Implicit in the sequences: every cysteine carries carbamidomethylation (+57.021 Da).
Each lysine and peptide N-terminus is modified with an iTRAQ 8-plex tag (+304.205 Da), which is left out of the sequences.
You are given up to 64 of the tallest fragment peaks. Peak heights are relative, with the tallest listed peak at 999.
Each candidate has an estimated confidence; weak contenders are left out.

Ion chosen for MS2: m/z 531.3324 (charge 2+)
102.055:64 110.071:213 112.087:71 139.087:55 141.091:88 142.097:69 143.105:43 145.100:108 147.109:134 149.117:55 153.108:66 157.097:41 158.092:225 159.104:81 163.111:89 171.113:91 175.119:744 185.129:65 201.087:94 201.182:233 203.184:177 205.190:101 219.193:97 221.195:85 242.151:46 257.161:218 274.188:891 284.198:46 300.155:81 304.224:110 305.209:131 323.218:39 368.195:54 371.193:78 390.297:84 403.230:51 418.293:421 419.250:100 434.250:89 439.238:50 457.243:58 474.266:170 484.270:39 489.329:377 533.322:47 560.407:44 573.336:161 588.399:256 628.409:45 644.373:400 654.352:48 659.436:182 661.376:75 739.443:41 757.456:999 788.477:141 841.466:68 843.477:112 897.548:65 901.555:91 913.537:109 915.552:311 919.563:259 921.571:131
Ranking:
- LAVAEVR (high)
PTMs: only the fixed ones | Formula: C40[13C]7H84N13[15N]O13 | Mass error: -4.2 ppm | Explained intensity: 52% | Bonds covered: 6 of 6 | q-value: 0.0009
Fragment annotation: y1 175.119 | y2 274.188 | y3 403.230 | y4 474.266 | y5 573.336 | y6 644.373 | b1 418.293 | b2 489.329 | b3 588.399 | b4 659.436 | b5 788.477 | y1-NH3 158.092 | y2-NH3 257.161 | y4-NH3 457.243 | a1 390.297 | a3 560.407 | int(AV) 171.113 | int(AE) 201.087 | int(AVA) 242.151 | int(VAE) 300.155 | int(AVAE) 371.193 | imm(E) 102.055 | imm(R-NH3) 112.087 | whole tag 305.209

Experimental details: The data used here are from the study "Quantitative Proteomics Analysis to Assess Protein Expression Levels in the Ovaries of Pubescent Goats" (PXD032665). Organism of origin: Capra hircus. The sample: strain: Anhui white goat; material: ovary; itraq mix: prepubertal and pubertal ovaries. Proteolytic enzyme: trypsin. Measured on Q Exactive HF.